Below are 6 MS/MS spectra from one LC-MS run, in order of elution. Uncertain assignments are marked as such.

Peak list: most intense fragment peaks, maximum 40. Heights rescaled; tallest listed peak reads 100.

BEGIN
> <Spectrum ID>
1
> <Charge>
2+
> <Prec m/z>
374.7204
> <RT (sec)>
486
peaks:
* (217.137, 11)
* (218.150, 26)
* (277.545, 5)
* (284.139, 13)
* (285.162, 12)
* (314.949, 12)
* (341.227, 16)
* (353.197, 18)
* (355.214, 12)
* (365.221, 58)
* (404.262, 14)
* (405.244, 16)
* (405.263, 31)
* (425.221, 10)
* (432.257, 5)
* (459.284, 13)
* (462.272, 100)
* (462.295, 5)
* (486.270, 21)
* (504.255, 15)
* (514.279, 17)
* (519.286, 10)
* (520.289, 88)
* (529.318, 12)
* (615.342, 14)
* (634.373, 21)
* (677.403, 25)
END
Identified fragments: y4+ at 462.27, y3+ at 365.22, y2+ at 218.15, y6+ at 677.40
Top candidate: ASKPFAK (0.70)

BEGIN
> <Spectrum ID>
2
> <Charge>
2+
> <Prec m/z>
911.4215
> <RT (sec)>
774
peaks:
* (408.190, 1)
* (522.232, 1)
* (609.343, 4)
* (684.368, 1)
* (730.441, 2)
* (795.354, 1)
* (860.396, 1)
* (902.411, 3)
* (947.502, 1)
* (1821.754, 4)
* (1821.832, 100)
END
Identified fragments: parent+ at 1821.83, parent-H2O++ at 902.41, y4+ at 522.23, y3+ at 408.19, b7+ at 684.37
Top candidate: KAAAENVHC[Carbamidomethyl]YGVNTC[Carbamidomethyl]K (0.60)

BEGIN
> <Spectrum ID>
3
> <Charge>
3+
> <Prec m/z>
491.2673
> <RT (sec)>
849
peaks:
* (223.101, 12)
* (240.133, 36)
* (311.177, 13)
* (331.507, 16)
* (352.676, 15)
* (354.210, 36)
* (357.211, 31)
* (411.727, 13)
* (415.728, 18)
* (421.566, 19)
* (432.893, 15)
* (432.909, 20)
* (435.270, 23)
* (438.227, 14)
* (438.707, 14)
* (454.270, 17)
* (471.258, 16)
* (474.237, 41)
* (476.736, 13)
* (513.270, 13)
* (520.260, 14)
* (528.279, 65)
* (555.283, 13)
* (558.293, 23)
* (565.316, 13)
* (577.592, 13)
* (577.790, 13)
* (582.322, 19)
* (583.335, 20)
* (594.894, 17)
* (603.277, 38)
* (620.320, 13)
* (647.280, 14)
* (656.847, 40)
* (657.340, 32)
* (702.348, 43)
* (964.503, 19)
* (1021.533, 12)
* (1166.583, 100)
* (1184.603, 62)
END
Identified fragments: -
Top candidate: unknown

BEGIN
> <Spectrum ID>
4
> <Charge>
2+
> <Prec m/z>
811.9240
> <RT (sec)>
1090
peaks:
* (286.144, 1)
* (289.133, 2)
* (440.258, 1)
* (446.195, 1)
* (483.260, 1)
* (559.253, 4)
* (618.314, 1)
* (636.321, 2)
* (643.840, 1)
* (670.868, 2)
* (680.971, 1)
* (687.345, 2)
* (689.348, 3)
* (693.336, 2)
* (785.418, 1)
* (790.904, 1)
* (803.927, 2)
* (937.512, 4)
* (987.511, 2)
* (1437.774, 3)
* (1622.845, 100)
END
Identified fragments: parent+ at 1622.85, y13+ at 1437.77, b6+ at 636.32, y9+ at 987.51, b6-H2O+ at 618.31
Top candidate: GQANKHPMTAEVALR (0.60)

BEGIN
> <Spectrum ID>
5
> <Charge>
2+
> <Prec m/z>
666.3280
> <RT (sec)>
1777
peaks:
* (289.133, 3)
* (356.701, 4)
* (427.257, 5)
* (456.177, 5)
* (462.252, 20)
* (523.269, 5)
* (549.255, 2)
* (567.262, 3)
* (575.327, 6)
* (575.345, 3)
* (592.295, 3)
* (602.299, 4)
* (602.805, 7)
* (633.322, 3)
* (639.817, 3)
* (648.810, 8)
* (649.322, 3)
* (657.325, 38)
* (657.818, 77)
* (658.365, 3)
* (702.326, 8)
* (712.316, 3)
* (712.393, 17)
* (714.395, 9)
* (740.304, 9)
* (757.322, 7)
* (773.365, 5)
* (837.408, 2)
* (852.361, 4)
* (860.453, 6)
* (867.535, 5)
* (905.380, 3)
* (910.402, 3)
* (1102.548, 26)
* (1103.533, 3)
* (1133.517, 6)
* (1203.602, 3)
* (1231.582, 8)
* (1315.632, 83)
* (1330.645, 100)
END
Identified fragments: parent-NH3++ at 657.82, parent-H2O++ at 657.33, y10+ at 1102.55, y4+ at 462.25, y6+ at 712.39, b7-NH3+ at 740.30, b7+ at 757.32, y5+ at 575.33, b5-NH3+ at 456.18, y9++ at 523.27, y6++ at 356.70, y11++ at 602.30, b9-NH3+ at 910.40, y11+ at 1203.60, y2-NH3+ at 289.13
Top candidate: QTGGEFHIGVMR (0.99)
Monoisotopic mass: 1330.6452 Da
Cleavages seen: 6 of 11

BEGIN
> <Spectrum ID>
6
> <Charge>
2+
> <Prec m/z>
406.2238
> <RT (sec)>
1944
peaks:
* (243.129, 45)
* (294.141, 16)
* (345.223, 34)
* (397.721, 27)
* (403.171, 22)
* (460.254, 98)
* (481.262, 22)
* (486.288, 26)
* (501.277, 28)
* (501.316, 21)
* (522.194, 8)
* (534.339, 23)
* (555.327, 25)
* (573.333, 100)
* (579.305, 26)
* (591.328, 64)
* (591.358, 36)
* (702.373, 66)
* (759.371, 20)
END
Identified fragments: y5+ at 591.36, parent-NH3++ at 397.72, y4+ at 534.34
Top candidate: GYGFVIR (0.75)

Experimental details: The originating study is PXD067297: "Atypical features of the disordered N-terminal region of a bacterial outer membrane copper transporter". The biological material was derived from Caulobacter vibrioides NA1000. The sample: strain: NA1000; medium: PYE. The proteins had been digested by trypsin. Instrument of acquisition: timsTOF Pro.